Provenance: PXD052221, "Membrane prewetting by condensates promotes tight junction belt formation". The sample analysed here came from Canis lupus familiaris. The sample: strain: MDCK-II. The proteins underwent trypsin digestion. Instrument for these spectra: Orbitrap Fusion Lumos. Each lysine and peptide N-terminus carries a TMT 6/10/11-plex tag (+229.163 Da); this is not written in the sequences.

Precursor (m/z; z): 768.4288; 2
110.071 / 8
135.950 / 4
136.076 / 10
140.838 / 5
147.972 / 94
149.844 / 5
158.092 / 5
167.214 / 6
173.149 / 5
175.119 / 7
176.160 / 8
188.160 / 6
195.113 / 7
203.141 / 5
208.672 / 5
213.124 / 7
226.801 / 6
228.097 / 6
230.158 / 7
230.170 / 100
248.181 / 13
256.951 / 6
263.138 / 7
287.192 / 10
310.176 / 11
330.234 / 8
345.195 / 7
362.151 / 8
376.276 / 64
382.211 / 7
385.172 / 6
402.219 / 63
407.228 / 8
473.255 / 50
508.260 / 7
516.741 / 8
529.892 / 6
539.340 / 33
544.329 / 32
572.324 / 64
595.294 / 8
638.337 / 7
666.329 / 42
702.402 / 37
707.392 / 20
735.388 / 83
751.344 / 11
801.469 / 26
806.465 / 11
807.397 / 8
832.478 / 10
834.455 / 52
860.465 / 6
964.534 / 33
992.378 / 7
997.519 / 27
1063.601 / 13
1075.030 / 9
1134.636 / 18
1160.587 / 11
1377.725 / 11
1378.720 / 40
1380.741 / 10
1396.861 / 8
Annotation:
376.276	y1
539.340	y2
702.402	y3
801.469	y4
964.534	y5
1063.601	y6
1134.636	y7
287.192	b1
402.219	b2
473.255	b3
572.324	b4
735.388	b5
834.455	b6
997.519	b7
1160.587	b8
544.329	a4
707.392	a5
806.465	a6
263.138	int VY
136.076	immonium Y
230.170	tag ion
Best candidate: GDAVYVYYK
Match confidence: firm
Mods: only the fixed ones | Chemical formula: C68[13C]8H112N12[15N]2O19 | Calculated monoisotopic mass: 1534.8437 Da | Precursor mass error: -0.4 ppm | Share of listed intensity explained: 62% | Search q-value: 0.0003 | Measured neutral mass: 1534.843 Da | Residues the ladder does not order: none